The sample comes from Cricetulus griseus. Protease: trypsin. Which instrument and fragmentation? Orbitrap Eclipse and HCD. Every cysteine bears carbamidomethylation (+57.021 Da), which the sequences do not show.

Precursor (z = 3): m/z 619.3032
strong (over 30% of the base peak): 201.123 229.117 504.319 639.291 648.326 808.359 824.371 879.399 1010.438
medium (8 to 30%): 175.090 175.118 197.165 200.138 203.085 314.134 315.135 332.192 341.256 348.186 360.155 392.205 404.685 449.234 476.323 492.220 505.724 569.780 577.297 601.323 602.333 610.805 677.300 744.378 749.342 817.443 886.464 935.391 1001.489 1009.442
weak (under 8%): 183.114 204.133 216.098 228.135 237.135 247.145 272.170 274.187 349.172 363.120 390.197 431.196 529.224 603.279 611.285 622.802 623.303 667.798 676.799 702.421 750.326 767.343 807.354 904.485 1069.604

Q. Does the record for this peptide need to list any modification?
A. The answer is no.

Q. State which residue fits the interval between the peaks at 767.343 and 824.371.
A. Gap 57.028: glycine (G), residue mass 57.021.

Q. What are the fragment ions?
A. y3 +GQK at 332.19; y4 +C at 492.22; y5 +F at 639.29; y6 +Q at 767.34; y7 +G at 824.37; y12(2+) at 676.80; b3 +KVI at 341.26; b4 +Y at 504.32; b6 +PT at 702.42; b7 +D at 817.44; b8 +S at 904.49; y6-NH3 at 750.33; y7-NH3 at 807.35; y8-NH3 at 935.39; y12-H2O(2+) at 667.80; b8-H2O at 886.46; a4 at 476.32; int. PTD at 314.13; int. PTDSQ at 529.22; y12(2+)+i at 677.30

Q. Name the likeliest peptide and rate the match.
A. KVIYPTDSQGQFCGQK (high)

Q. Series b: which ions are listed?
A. b3, b4, b6, b7 and b8.